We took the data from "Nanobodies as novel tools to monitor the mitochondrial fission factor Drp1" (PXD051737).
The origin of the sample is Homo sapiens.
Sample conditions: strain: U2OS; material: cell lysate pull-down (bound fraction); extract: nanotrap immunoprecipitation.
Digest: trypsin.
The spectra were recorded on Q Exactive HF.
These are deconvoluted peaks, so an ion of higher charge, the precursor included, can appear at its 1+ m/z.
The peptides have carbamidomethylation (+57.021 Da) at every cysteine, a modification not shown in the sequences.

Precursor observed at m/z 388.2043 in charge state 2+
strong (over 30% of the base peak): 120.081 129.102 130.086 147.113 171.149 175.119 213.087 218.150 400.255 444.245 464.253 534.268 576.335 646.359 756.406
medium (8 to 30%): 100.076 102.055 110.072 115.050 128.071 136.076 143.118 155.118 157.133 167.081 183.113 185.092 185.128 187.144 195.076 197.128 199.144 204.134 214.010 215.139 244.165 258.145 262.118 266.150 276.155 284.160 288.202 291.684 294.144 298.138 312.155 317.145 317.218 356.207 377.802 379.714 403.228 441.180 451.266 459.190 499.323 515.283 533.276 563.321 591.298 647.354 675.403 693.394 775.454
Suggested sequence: none found
Precursor neutral mass: 774.394 Da